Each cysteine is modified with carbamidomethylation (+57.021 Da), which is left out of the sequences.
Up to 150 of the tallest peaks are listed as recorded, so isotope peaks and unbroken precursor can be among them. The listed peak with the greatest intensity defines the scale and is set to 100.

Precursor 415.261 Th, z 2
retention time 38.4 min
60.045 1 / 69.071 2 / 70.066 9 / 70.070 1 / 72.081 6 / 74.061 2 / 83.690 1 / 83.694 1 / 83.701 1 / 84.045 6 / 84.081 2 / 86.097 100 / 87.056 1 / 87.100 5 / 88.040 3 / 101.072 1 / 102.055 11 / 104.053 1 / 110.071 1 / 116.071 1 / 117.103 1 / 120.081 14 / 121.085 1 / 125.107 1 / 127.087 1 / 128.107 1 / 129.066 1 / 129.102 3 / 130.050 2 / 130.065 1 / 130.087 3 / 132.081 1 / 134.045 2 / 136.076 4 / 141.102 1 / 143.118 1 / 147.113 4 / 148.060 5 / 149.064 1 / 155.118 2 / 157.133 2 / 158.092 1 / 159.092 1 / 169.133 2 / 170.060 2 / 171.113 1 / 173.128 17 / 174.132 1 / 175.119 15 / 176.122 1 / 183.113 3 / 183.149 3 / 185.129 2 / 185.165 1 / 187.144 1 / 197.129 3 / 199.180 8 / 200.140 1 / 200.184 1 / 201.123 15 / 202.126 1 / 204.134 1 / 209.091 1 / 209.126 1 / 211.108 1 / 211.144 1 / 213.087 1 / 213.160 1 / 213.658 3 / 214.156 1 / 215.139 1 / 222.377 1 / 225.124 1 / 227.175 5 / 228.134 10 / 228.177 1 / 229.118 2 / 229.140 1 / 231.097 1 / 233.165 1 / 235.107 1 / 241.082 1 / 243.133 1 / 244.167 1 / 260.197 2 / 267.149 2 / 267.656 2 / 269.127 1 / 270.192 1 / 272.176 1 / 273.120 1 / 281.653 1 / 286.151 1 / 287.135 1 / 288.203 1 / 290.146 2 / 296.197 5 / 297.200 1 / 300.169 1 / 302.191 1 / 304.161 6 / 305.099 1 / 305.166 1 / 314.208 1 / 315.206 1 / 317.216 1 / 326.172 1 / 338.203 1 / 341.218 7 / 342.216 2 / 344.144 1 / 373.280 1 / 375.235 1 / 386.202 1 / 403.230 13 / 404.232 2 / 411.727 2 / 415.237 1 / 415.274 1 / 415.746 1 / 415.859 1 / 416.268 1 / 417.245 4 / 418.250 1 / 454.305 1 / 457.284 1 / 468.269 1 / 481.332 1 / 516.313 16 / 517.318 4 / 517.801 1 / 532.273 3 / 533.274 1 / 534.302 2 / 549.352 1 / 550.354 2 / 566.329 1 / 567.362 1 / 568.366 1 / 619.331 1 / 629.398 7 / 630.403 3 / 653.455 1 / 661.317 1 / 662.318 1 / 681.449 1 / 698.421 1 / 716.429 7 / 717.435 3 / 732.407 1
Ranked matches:
  LSILIDR (prob. 35%)
  LSLIIDR (prob. 30%)
  LSLLIDR (prob. 30%)
These differ only by I and L, which have the same mass.
Measured neutral mass: 828.507 Da
Peak assignments, taking the likeliest candidate: [(175.12, "y1"), (290.15, "y2"), (403.23, "y3"), (516.31, "y4"), (629.40, "y5"), (315.21, "y5²⁺"), (716.43, "y6"), (201.12, "b2"), (314.21, "b3"), (158.09, "y1-NH3"), (273.12, "y2-NH3"), (386.20, "y3-NH3"), (698.42, "y6-H2O"), (183.11, "b2-H2O"), (296.20, "b3-H2O"), (173.13, "a2"), (199.18, "internal IL-CO"), (227.18, "internal IL"), (229.12, "internal ID"), (60.05, "immonium S"), (86.10, "immonium L/I"), (88.04, "immonium D"), (87.10, "immonium L/I+i"), (174.13, "a2+i"), (176.12, "y1+i"), (200.18, "internal IL-CO+i"), (202.13, "b2+i"), (228.18, "internal IL+i"), (297.20, "b3-H2O+i"), (404.23, "y3+i"), (517.32, "y4+i"), (630.40, "y5+i"), (717.44, "y6+i")]

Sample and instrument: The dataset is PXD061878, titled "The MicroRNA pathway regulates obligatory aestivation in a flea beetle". Biological source: Psylliodes chrysocephalus. Sample details: material: whole body, adult females (pool of 4). For digestion, trypsin was used. MS instrument: Q Exactive | fragmentation: HCD.